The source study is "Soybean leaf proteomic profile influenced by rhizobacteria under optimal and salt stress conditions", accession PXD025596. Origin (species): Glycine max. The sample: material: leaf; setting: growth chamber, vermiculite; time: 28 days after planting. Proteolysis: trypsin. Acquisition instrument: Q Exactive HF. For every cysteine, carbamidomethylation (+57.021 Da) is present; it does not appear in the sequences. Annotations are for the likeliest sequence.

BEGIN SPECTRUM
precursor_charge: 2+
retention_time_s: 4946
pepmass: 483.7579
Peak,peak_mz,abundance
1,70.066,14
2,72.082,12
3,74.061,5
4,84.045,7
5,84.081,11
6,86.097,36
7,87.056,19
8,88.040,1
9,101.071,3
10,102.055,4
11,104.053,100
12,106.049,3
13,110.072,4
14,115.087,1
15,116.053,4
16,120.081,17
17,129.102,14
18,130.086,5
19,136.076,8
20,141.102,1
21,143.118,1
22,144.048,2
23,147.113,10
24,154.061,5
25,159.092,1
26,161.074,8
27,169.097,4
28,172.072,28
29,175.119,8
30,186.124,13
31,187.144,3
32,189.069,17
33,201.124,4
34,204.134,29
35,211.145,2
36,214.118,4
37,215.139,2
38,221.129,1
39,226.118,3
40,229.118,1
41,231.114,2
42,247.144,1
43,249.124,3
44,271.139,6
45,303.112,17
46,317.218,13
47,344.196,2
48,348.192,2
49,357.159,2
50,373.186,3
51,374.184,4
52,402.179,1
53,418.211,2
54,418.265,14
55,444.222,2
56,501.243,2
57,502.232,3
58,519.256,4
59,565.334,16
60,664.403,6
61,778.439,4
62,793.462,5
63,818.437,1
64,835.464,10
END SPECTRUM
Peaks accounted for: {"147.113": "y1 +K", "204.134": "y2 +G", "317.218": "y3 +I", "418.265": "y4 +T", "565.334": "y5 +F", "664.403": "y6 +V", "778.439": "y7 +N", "835.464": "y8 +G", "189.069": "b2 +MG", "303.112": "b3 +N", "402.179": "b4 +V", "129.102": "y1-H2O", "130.086": "y1-NH3", "186.124": "y2-H2O", "201.124": "y4-NH3^2", "818.437": "y8-NH3", "161.074": "a2", "374.184": "a4", "172.072": "int GN", "187.144": "int TI-CO", "214.118": "int NV", "215.139": "int TI", "221.129": "int FT-CO", "231.114": "int FT-H2O", "247.144": "int VF", "249.124": "int FT", "271.139": "int GNV", "348.192": "int VFT", "418.211": "int GNVF", "72.082": "imm(V)", "74.061": "imm(T)", "84.081": "imm(K-NH3)", "86.097": "imm(L/I)", "87.056": "imm(N)", "104.053": "imm(M)", "120.081": "imm(F)"}
Best candidate: MGNVFTIGK (99%)
Mods: none | Mass error: +0.8 ppm | Matched intensity: 81% | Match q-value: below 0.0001 | Order not shown by the fragments: none